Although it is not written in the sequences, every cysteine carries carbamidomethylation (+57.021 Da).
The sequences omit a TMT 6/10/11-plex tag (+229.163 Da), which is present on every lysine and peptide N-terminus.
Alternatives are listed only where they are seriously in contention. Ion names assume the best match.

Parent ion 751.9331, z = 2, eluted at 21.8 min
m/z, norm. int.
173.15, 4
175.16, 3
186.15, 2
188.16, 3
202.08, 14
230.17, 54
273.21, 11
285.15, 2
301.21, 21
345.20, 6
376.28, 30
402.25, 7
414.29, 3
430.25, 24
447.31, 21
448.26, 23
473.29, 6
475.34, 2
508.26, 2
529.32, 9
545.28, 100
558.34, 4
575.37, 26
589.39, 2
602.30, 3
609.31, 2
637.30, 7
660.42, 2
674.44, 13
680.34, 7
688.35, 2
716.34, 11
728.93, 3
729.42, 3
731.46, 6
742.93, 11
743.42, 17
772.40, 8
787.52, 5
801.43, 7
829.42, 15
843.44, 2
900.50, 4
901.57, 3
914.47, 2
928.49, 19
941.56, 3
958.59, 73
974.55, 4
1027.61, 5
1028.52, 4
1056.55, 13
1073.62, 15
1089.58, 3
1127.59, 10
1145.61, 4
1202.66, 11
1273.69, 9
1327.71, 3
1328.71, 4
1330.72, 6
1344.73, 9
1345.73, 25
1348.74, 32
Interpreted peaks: 376.28 y1 | 447.31 y2 | 575.37 y3 | 674.44 y4 | 787.52 y5 | 901.57 y6 | 958.59 y7 | 1073.62 y8 | 1202.66 y9 | 301.21 b1 | 430.25 b2 | 545.28 b3 | 602.30 b4 | 716.34 b5 | 829.42 b6 | 928.49 b7 | 1056.55 b8 | 1127.59 b9 | 558.34 y3-NH3 | 941.56 y7-NH3 | 273.21 a1 | 402.25 a2 | 688.35 a5 | 801.43 a6 | 900.50 a7 | 742.93 parent-H2O^2 | 743.42 parent-NH3^2 | 285.15 internal-GNL | 230.17 whole tag
Peptide: AEN(+0.98)GNLVQAK [99%]
Molecular formula: C59[13C]8H113N15[15N]2O21
Intensity explained: 70%
Bonds covered: 9 of 9
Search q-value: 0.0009

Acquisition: The sample is from Chryseobacterium sp. P567. Sample conditions: strain: WX1; material: cells; time: 24 h; medium: doxycycline degradation medium. Protease used: trypsin. MS/MS on Orbitrap Exploris 480, fragmentation by HCD.